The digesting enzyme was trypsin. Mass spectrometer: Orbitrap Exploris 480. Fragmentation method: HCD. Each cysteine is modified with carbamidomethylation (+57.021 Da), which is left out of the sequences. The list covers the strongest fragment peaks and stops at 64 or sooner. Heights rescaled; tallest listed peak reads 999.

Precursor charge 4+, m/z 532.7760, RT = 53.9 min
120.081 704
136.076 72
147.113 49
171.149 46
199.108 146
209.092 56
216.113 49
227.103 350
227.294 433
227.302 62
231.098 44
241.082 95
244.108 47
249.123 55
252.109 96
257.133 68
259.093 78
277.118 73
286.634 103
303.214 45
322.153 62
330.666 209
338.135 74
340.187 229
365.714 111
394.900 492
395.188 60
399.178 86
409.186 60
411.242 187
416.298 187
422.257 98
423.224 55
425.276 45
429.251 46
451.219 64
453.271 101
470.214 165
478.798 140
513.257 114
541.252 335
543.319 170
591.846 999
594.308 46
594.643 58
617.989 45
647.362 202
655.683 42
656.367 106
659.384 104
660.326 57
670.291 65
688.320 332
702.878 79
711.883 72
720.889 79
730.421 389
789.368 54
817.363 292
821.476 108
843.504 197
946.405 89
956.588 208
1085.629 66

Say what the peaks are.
{"147.113": "y1 +K", "303.214": "y2 +R", "416.298": "y3 +I", "659.384": "y5 +QD", "730.421": "y6 +A", "365.714": "y6^2+", "843.504": "y7 +L", "422.257": "y7^2+", "956.588": "y8 +L", "478.798": "y8^2+", "1085.629": "y9 +E", "543.319": "y9^2+", "591.846": "y10^2+ +P", "394.900": "y10^3+", "656.367": "y11^2+ +E", "720.889": "y12^2+ +E", "252.109": "b3 +GGH", "399.178": "b4 +F", "470.214": "b5 +A", "541.252": "b6 +A", "688.320": "b7 +F", "817.363": "b8 +E", "409.186": "b8^2+", "946.405": "b9 +E", "647.362": "y11-H2O^2+", "711.883": "y12-H2O^2+", "513.257": "a6", "660.326": "a7", "789.368": "a8", "199.108": "internal EP-CO", "209.092": "internal EP-H2O", "227.103": "internal EP", "231.098": "internal EE-CO", "241.082": "internal EE-H2O", "249.123": "internal FE-CO", "259.093": "internal EE", "277.118": "internal FE", "340.187": "internal PEL", "453.271": "internal PELL", "120.081": "imm. F"}

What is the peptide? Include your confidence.
GGHFAAFEEPELLAQDIRK 0.99

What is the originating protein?
Epoxide hydrolase 1 (EPHX1, P07099), residues 429 to 447.